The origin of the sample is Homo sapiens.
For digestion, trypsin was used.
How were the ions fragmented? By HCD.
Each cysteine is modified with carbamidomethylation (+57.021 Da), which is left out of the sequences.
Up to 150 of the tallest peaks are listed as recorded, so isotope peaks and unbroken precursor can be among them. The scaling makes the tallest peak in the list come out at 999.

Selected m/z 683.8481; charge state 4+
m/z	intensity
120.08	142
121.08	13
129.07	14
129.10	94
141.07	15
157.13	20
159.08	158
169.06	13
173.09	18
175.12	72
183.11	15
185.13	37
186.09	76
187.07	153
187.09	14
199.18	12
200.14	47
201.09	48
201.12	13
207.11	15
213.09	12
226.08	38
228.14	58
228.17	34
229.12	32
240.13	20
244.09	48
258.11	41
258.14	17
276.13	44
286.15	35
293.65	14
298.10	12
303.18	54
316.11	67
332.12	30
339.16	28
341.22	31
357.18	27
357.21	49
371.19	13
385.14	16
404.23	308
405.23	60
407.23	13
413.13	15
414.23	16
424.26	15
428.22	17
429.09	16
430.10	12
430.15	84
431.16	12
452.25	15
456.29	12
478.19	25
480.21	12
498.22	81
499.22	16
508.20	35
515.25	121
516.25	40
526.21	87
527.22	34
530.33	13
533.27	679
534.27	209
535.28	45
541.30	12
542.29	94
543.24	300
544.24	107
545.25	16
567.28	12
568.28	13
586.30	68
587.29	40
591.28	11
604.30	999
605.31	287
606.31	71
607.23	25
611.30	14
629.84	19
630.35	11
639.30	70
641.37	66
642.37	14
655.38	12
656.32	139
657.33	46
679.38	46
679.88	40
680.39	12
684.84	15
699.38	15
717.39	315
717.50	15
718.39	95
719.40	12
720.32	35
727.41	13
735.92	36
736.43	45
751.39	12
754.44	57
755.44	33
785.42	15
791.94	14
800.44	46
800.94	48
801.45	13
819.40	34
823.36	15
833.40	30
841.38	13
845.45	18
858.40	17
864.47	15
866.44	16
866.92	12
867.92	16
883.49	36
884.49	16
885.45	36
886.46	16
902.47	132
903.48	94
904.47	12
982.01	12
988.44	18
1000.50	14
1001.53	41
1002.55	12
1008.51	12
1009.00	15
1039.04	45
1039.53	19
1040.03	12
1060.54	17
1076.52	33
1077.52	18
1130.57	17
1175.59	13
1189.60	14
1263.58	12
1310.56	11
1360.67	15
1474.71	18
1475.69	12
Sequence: DAENLIDSFQEIVKEVGQLAETQR [secure, 99%]
Mods: none
Elemental formula: C117H190N32O43
Calculated monoisotopic mass: 2731.3665 Da
Error: -1.2 ppm
Explained intensity: 82%
Bonds covered: 20 of 23
Protein's organism: Homo sapiens
Measured neutral mass: 2731.363 Da
Residues whose order the peaks leave open: D1-A2, D7-F9
Ion assignments: 120.08 [immonium F] | 121.08 [immonium F+i] | 157.13 [int. LA-28] | 159.08 [a2] | 169.06 [b2-18] | 173.09 [int. AE-28] | 175.12 [y1] | 185.13 [int. LA] | 186.09 [int. GQ] | 187.07 [b2] | 200.14 [int. NL-28] | 201.09 [int. AE] | 201.12 [int. ID-28] | 226.08 [int. EN-18] | 228.14 [int. NL] | 228.17 [int. VK] | 229.12 [int. ID] | 240.13 [int. KE-18] | 244.09 [int. EN] | 258.11 [int. QE] | 258.14 [int. KE] | 276.13 [int. FQ] | 286.15 [y2-17] | 293.65 [y5-18^2] | 298.10 [b3-18] | 303.18 [y2] | 316.11 [b3] | 339.16 [int. ENL-18] | 341.22 [int. NLI] | 357.18 [int. ENL] | 357.21 [int. VKE] | 371.19 [int. QEI] | 404.23 [y3] | 405.23 [y3+i] | 413.13 [b4-17] | 414.23 [int. KEVG] | 428.22 [int. AENL] | 430.15 [b4] | 431.16 [b4+i] | 456.29 [int. VKEV] | 478.19 [int. DSFQ] | 515.25 [y4-18] | 516.25 [y4-18+i] | 526.21 [b5-17] | 527.22 [b5-17+i] | 533.27 [y4] | 534.27 [y4+i] | 535.28 [y4+2i] | 543.24 [b5] | 544.24 [b5+i] | 545.25 [b5+2i] | 586.30 [y5-18] | 604.30 [y5] | 605.31 [y5+i] | 606.31 [y5+2i] | 629.84 [y11^2] | 630.35 [y11^2+i] | 639.30 [b6-17] | 656.32 [b6] | 657.33 [b6+i] | 679.38 [y12^2] | 679.88 [y12^2+i] | 699.38 [y6-18] | 717.39 [y6] | 718.39 [y6+i] | 719.40 [y6+2i] | 735.92 [y13^2] | 736.43 [y13^2+i] | 800.44 [y14^2] | 800.94 [y14^2+i] | 801.45 [y14^2+2i] | 845.45 [y7] | 864.47 [y15^2] | 866.44 [b15^2] | 885.45 [y8-17] | 886.46 [y8-17+i] | 902.47 [y8] | 903.48 [y8+i] | 1001.53 [y9] | 1008.51 [b18^2] | 1009.00 [b18^2+i] | 1039.04 [y18^2] | 1039.53 [y18^2+i] | 1040.03 [y18^2+2i] | 1130.57 [y10] | 1474.71 [b13]